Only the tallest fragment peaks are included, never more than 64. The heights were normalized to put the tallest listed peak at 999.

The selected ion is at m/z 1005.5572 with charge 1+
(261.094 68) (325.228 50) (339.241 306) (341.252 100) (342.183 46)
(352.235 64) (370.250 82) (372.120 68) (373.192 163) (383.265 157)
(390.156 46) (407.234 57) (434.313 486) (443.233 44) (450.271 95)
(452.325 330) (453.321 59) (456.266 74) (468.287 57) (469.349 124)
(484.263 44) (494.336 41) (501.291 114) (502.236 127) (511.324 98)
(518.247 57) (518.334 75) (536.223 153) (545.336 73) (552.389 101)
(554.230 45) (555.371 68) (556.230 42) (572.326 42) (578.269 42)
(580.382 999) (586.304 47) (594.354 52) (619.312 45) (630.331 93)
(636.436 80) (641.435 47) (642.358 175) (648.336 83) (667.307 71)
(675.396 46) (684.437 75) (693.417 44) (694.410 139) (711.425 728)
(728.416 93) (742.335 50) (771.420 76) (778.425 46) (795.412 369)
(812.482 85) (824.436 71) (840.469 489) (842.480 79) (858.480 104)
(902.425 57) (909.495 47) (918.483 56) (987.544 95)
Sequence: PLKLQMEF
Assignment confidence: secure, 99%
Lower-ranked matches: -
Elemental formula: C47H76N10O12S
Share of listed intensity explained: 60%
Cleavages seen: 6 of 7
Neutral mass: 1004.550 Da
Assigned peaks: ME internal 261.094; b3 339.241; KLQ internal 370.250; LQM internal 373.192; b4-H2O 434.313; b4 452.325; b4 isotope 453.321; KLQM internal 501.291; LQME internal 502.236; y4-H2O 536.223; a5 552.389; y4 554.230; b5 580.382; b6-H2O 693.417; b6 711.425; y6 795.412; a7 812.482; b7 840.469; parent-H2O 987.544

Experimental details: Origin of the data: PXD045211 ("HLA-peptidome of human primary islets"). The sample was obtained from Homo sapiens. Recorded for this sample: material: pancreatic islets; clinical group: non-diabetic donor; treatment: none (untreated); extract: HLA class I-bound peptides (W6/32 immunoprecipitation). Sample preparation did not include digestion with a protease. Acquisition was done on timsTOF SCP.